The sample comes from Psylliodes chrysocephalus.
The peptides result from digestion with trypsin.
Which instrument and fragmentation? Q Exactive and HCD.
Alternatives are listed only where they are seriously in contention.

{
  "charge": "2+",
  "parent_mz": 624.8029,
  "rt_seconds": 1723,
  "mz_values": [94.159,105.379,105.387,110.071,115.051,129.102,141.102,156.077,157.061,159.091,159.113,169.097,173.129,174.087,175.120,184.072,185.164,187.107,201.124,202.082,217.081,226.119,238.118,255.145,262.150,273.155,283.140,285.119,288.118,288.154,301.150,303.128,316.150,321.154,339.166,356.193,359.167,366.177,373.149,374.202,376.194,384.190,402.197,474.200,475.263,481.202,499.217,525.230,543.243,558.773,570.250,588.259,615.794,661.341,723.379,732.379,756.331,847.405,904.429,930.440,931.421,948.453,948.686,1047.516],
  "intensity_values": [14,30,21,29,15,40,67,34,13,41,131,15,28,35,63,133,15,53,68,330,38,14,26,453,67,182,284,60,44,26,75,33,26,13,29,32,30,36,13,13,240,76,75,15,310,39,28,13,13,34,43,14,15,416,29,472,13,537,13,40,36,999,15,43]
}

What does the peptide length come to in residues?
A total of 12 residues.

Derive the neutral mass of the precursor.
The neutral mass is 1247.591 Da, from (m/z − 1.00728) × 2.

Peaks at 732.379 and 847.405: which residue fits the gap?
Delta = 115.026; match: aspartate (D) (residue mass 115.027).

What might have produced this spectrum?
GGSVTDAWVNSR [very strong]

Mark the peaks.
115.05 [b(2)]; 159.09 [immonium W]; 159.11 [internal SV-CO]; 169.10 [internal SV-H2O]; 173.13 [internal VT-CO]; 174.09 [a(3)]; 175.12 [y(1)]; 184.07 [b(3)-H2O]; 187.11 [internal SV]; 201.12 [internal VT]; 202.08 [b(3)]; 217.08 [internal TD]; 262.15 [y(2)]; 273.16 [a(4)]; 283.14 [b(4)-H2O]; 288.12 [internal TDA]; 288.15 [internal SVT]; 301.15 [b(4)]; 316.15 [internal VTD]; 359.17 [y(3)-NH3]; 373.15 [internal DAW]; 374.20 [a(5)]; 376.19 [y(3)]; 384.19 [b(5)-H2O]; 402.20 [b(5)]; 474.20 [internal TDAW]; 475.26 [y(4)]; 499.22 [b(6)-H2O]; 558.77 [y(10)-H2O²⁺]; 570.25 [b(7)-H2O]; 588.26 [b(7)]; 615.79 [precursor-H2O²⁺]; 661.34 [y(5)]; 732.38 [y(6)]; 756.33 [b(8)-H2O]; 847.41 [y(7)]; 930.44 [y(8)-H2O]; 931.42 [y(8)-NH3]; 948.45 [y(8)]; 1047.52 [y(9)]

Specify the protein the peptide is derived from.
Uncharacterized protein (PSYICH_LOCUS7289, A0A9P0CZD6), residues 233 to 244.